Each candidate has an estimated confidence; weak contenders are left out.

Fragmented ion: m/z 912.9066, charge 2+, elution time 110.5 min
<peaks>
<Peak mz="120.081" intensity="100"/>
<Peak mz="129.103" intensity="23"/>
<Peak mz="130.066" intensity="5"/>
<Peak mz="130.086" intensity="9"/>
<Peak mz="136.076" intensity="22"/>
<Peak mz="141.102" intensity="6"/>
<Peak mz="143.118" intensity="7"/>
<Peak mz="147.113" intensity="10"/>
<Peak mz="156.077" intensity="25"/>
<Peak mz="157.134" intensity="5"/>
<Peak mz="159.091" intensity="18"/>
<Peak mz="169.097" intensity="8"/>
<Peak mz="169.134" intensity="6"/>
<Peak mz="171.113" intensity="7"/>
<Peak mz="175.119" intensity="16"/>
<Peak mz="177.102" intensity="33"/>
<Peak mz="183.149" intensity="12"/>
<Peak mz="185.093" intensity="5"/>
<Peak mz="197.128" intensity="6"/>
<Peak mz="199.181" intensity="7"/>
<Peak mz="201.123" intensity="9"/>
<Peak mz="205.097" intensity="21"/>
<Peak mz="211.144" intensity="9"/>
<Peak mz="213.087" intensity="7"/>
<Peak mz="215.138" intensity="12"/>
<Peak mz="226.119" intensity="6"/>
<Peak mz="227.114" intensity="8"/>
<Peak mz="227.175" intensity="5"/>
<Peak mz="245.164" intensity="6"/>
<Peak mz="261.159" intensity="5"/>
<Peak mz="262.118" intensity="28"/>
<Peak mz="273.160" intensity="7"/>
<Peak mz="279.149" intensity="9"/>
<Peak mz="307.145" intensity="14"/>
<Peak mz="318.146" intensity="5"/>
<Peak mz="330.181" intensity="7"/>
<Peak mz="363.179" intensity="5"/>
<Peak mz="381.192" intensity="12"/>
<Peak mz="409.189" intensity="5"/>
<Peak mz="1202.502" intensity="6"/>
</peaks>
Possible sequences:
* GFGFITPDDGSEDLFAH: 80%
Precursor neutral mass: 1823.799 Da
Interpreted peaks: y1 = 156.077, y2 = 227.114, y11 = 1202.502, b2 = 205.097, b3 = 262.118, b4 = 409.189, a2 = 177.102, a4 = 381.192, int(PD-CO) = 185.093, int(IT-H2O) = 197.128, int(PD) = 213.087, int(IT) = 215.138, int(FI) = 261.159, immonium F = 120.081

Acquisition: Experimental condition: organism: wastewater treatment plant microbial community; extract: total protein, tryptic peptides. For digestion, trypsin was used. Setup: Q Exactive Plus, HCD.